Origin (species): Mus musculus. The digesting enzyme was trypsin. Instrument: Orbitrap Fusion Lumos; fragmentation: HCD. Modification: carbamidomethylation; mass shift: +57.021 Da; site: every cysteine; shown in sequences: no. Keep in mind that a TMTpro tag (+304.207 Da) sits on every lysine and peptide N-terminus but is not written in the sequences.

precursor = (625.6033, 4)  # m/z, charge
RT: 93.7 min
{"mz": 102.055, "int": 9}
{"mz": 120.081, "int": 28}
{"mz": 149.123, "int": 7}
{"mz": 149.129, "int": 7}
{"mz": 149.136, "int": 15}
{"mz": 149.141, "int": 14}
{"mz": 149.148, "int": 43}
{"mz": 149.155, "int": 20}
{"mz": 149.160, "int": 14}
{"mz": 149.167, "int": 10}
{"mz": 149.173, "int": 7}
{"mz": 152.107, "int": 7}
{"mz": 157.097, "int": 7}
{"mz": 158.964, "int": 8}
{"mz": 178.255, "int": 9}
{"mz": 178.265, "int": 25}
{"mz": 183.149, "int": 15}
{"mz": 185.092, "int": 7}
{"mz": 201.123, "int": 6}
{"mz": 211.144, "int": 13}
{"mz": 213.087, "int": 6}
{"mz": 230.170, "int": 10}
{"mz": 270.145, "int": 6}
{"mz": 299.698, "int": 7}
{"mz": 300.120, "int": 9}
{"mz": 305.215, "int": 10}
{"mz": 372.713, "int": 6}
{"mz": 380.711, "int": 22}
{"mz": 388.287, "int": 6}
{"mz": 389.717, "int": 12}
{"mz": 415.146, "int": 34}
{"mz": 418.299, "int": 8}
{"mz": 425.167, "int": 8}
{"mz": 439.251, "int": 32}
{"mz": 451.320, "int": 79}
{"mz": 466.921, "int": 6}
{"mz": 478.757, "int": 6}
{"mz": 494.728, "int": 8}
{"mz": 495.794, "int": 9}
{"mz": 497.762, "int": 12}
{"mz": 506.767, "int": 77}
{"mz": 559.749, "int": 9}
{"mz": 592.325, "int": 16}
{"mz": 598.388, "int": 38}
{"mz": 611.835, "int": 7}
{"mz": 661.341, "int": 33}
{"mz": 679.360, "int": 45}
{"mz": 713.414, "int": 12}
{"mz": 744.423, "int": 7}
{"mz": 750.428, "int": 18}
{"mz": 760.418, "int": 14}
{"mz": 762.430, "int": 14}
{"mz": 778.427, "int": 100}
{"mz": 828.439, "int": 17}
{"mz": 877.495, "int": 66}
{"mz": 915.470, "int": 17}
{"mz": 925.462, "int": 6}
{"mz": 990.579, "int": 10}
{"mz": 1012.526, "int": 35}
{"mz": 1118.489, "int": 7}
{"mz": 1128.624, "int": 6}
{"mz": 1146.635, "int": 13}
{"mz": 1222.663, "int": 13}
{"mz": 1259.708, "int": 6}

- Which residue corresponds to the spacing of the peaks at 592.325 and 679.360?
  The residue mass of serine (S) is 87.032, which matches the gap of 87.035.

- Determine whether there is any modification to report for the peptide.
  No, there is none to report.

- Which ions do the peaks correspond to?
  102.055 [E immonium] | 120.081 [F immonium] | 157.097 [int(PS-CO)] | 183.149 [int(IP-CO)] | 185.092 [int(PS)] | 201.123 [int(LS)] | 211.144 [int(IP)] | 299.698 [y2++] | 300.120 [int(PSD)] | 305.215 [tag ion] | 415.146 [int(PSDD)] | 451.320 [y1] | 497.762 [y6-H2O++] | 506.767 [y6++] | 592.325 [b3] | 598.388 [y2] | 611.835 [y8++] | 661.341 [b4-H2O] | 679.360 [b4] | 713.414 [y3] | 750.428 [a5] | 760.418 [b5-H2O] | 778.427 [b5] | 828.439 [y4] | 877.495 [b6] | 915.470 [y5] | 990.579 [b7] | 1012.526 [y6] | 1146.635 [b9-H2O] | 1222.663 [y8] | 1259.708 [b10-H2O]

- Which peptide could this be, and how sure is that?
  TGESVVLSSIPLPSDDFK
Reliability: 99%

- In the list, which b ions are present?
  b3, b4, b5, b6 and b7.

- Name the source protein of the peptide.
  Palmdelphin (Palmd, Q9JHU2), residues 185 to 202.